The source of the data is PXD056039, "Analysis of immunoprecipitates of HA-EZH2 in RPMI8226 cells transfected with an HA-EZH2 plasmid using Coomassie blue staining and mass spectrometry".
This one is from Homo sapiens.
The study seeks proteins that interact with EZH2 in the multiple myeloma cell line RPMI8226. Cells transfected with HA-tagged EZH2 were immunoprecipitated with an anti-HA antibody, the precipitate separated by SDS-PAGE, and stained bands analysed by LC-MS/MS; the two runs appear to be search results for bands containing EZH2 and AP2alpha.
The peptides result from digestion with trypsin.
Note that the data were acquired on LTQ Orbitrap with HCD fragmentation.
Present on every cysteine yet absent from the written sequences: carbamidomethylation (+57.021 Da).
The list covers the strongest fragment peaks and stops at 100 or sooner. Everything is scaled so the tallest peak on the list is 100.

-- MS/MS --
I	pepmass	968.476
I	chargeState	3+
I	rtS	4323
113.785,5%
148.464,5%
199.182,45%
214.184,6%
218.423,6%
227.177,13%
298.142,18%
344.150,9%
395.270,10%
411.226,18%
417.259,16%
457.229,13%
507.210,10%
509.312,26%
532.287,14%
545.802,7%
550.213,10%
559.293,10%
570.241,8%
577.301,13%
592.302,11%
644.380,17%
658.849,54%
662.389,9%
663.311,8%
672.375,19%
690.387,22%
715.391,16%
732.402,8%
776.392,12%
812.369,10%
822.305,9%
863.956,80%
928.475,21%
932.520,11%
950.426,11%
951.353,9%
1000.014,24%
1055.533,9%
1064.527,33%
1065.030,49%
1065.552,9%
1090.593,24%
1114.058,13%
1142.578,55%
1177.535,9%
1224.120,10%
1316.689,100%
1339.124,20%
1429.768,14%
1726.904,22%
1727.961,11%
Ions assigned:
199.182 a2
227.177 b2
298.142 internal EPA
344.150 internal IDD
411.226 internal PAEL
417.259 y3
457.229 b4
507.210 internal IDDY
532.287 y4
545.802 y10 2+
658.849 y12 2+
715.391 y13 2+
732.402 y6
776.392 b7
863.956 y16 2+
928.475 y17 2+
932.520 y8
1000.014 y18 2+
1055.533 y19-H2O 2+
1064.527 y19 2+
1065.030 y19 2+ 13C
1090.593 y10
1114.058 y20 2+
1142.578 y21 2+
1177.535 b10
1224.120 y22 2+
1316.689 y12
1339.124 y24 2+
1429.768 y13
1726.904 y16
ID: LIDDYGVEE(+14.02)EPAELPEGTSLTVDNKR (moderate, 75%); alternatively LIDDYGVEEE(+14.02)PAELPEGTSLTVDNKR (very low, 10%); alternatively LIDDYGVE(+14.02)EEPAELPEGTSLTVDNKR (very low, 5%)
The peaks do not settle the modification site.
Protein match: Transcriptional activator protein Pur-alpha (PURA, Q00577); Protein positions: 205-230; Measured neutral mass: 2902.406 Da